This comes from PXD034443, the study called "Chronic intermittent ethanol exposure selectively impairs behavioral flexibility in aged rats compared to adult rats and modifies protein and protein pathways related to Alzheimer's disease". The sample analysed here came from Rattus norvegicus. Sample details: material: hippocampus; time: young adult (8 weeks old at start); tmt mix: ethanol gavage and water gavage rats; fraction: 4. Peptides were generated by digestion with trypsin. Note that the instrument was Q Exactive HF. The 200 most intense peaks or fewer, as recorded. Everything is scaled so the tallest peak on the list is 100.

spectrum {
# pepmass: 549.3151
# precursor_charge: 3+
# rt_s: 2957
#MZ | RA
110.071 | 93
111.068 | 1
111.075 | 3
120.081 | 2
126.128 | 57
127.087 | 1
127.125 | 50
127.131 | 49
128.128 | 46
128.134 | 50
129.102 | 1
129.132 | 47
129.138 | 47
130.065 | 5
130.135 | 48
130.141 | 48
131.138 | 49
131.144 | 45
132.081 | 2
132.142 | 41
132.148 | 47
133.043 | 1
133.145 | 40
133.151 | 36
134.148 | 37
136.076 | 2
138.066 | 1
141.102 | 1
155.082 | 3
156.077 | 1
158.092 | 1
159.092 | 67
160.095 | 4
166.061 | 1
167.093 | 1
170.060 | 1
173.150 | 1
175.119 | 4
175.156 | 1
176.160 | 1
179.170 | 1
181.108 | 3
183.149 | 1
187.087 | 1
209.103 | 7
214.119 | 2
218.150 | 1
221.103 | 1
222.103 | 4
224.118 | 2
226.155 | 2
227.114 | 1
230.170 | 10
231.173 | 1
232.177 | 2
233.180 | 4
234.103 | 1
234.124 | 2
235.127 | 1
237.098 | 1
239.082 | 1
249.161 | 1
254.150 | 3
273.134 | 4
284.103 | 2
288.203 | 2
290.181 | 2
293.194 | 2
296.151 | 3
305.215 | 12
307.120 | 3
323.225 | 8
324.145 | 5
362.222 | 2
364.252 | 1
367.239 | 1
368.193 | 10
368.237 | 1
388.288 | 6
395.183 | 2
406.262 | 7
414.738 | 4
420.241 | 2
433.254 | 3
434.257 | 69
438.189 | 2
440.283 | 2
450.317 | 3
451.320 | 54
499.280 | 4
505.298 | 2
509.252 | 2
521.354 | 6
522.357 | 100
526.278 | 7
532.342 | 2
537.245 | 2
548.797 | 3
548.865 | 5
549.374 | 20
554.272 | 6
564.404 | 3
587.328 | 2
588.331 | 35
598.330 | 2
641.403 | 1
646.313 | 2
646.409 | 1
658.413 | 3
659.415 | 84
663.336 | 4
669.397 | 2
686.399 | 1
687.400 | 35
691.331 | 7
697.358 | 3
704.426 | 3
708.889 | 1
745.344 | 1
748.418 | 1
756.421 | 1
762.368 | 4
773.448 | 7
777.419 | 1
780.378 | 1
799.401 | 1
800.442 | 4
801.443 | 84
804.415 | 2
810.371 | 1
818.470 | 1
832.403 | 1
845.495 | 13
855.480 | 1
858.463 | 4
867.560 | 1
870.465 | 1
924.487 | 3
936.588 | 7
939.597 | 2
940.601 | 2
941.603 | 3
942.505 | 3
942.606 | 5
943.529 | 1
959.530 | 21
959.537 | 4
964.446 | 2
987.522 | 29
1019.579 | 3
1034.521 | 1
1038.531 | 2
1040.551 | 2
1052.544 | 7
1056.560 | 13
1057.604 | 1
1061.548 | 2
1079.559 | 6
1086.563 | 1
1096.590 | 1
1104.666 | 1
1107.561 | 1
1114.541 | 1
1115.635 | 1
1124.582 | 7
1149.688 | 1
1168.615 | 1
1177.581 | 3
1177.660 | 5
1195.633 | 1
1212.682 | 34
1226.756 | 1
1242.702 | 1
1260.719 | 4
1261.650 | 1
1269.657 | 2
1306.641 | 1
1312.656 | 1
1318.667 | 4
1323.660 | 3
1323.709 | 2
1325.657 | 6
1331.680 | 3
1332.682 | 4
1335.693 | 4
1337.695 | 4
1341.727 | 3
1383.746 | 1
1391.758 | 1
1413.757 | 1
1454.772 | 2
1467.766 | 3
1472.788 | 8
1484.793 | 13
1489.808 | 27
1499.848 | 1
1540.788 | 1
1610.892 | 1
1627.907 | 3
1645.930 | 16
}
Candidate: [+304.2071]-EPGVNWHAK[+304.2071]
Probability: 99%
Monoisotopic mass: 1644.9233 Da
Source protein: Opioid growth factor receptor (Ogfr, Q9QXY4)
Location: 129-137
Species: Rattus norvegicus
Observed mass: 1644.923 Da
Peak identities:
ion	m/z
y1	451.32
y2	522.36
y3	659.42
y4	845.50
y5	959.54
y7	1115.64
y8	1212.68
b1	434.26
b3	588.33
b4	687.40
b5	801.44
b6	987.52
b7	1124.58
y3-H2O	641.40
y4-NH3++	414.74
y5-NH3	942.51
y8-NH3++	598.33
b7-NH3	1107.56
a1	406.26
a5	773.45
a6	959.53
a7	1096.59
parent	1645.93
PG-CO internal	127.09
PG internal	155.08
HA-CO internal	181.11
HA internal	209.10
VN internal	214.12
PGV internal	254.15
WH-CO internal	296.15
WH internal	324.15
PGVN internal	368.19
WHA internal	395.18
NWH internal	438.19
PGVNW internal	554.27
PGVNWH internal	691.33
imm H	110.07
imm W	159.09
cleaved tag	305.22
reporter	126.13
reporter	127.13
reporter	127.13
reporter	128.13
reporter	128.13
reporter	129.13
reporter	129.14
reporter	130.14
reporter	130.14
reporter	131.14
reporter	131.14
reporter	132.14
reporter	132.15
reporter	133.15
reporter	133.15
reporter	134.15
imm H isotope	111.08
imm W isotope	160.10